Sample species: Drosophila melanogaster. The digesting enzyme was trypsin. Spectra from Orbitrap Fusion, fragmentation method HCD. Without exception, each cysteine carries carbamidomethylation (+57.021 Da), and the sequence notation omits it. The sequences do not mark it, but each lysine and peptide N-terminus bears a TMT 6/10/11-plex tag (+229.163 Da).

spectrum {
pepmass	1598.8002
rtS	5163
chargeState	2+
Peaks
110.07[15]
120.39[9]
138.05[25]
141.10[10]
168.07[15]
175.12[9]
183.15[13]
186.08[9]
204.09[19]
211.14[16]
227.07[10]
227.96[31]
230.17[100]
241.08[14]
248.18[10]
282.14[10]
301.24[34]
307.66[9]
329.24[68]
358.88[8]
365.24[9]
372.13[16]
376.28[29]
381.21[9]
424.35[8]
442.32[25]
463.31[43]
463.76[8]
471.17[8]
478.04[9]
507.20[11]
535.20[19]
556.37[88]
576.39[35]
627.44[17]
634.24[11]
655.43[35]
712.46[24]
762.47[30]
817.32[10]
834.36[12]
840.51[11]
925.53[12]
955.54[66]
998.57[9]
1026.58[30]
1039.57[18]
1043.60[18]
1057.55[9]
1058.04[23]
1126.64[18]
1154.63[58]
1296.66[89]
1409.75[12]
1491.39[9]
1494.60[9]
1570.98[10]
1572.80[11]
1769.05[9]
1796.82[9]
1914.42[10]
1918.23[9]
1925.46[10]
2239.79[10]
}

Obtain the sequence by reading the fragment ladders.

The precursor is at m/z 1598.8002, its charge is 2+, and its neutral mass is 3195.586 Da.

y series, C-terminal residue first, counted from water plus a proton (19.018):
y1 376.28: +357.26 = K(+229.16)
y2 463.31: +87.03 = S
y3 576.39: +113.08 = L/I
y4 762.47: +186.08 = W
y5 925.53: +163.06 = Y
y6 1039.57: +114.04 = N
y8 1296.66: +257.09 = a gap, perhaps C(+57.02) + P, or E + Q
y9 1409.75: +113.09 = L/I
y10 1572.80: +163.05 = Y
What is left from the last y ion to MH+: 1623.79 = a gap that this step does not resolve

Stepping through the b ions from the N-terminus, beginning from a proton (1.007):
b1 329.24: +328.23 = V with the terminal +229.16
b2 442.32: +113.08 = L/I
b3 556.37: +114.05 = N
b4 655.43: +99.06 = V
b5 712.46: +57.03 = G
b6 840.51: +128.05 = Q
b7 955.54: +115.03 = D
b8 1026.58: +71.04 = A
b9 1154.63: +128.05 = Q

Given the precursor mass, the b ion at 1154.63 and the y ion at 1572.80 break bonds that are 470.17 apart: a gap that this step does not resolve

Combined: VLNVGQDAQ{470.17}YL{257.09}NYWLSK. These steps give only the mass of each gap. Each L may be isoleucine.

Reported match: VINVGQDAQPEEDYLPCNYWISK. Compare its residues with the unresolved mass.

The gap of 470.17 is PEED, calculated 470.165.
The gap of 257.09 is PC(+57.02), calculated 257.083.
The peptide's calculated mass is 3195.595 Da.

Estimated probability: 0.99
Peaks accounted for: 183.15 is LP-CO internal; 211.14 is LP internal; 230.17 is cleaved tag; 301.24 is a1; 329.24 is b1; 372.13 is PCN internal; 376.28 is y1; 442.32 is b2; 463.31 is y2; 471.17 is PEED internal; 535.20 is PCNY internal; 556.37 is b3; 576.39 is y3; 627.44 is a4; 634.24 is PEEDY internal; 655.43 is b4; 712.46 is b5; 762.47 is y4; 834.36 is PCNYWI internal; 840.51 is b6; 925.53 is y5; 955.54 is b7; 1026.58 is b8; 1039.57 is y6; 1126.64 is a9; 1154.63 is b9; 1296.66 is y8; 1409.75 is y9; 1572.80 is y10